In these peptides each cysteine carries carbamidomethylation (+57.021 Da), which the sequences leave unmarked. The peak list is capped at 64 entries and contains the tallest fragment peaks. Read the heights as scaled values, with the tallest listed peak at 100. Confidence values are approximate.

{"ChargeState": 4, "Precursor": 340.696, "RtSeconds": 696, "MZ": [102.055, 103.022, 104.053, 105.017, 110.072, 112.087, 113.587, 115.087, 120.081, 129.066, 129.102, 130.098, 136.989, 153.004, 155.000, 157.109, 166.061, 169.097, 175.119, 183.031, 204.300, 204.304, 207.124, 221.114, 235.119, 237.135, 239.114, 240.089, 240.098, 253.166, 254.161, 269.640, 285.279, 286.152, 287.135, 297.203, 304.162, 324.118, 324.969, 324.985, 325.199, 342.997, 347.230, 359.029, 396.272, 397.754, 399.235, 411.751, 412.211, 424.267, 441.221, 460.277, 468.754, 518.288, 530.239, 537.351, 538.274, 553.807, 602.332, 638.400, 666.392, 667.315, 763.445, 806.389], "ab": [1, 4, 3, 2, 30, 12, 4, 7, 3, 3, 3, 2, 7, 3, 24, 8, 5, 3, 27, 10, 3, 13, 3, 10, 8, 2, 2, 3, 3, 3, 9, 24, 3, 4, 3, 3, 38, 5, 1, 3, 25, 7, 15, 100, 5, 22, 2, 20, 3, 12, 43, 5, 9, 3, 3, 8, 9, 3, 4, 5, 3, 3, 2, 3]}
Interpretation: RPAVIREPHER, 99%
Elemental formula: C58H98N22O16
Calculated monoisotopic mass: 1358.7531 Da
Matched intensity: 58%
Protein's organism: Homo sapiens
Neutral mass: 1358.755 Da
Peak labels:
175.119: y1
304.162: y2
441.221: y3
221.114: y3++
538.274: y4
269.640: y4++
667.315: y5
412.211: y6++
468.754: y7++
518.288: y8++
553.807: y9++
602.332: y10++
254.161: b2
325.199: b3
424.267: b4
537.351: b5
347.230: b6++
411.751: b7++
460.277: b8++
157.109: y1-H2O
286.152: y2-H2O
287.135: y2-NH3
806.389: y6-NH3
237.135: b2-NH3
297.203: a3
396.272: a4
169.097: int. PA
207.124: int. PH-CO
235.119: int. PH
399.235: int. IRE
666.392: int. PAVIRE
102.055: Imm-E
110.072: Imm-H
112.087: Imm-R-NH3

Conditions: The sample is from Homo sapiens. The sample: strain: U2OS; material: cells; method: Q Exactive HF; fraction: F2. Protein digestion was performed with trypsin. Which fragmentation method? HCD.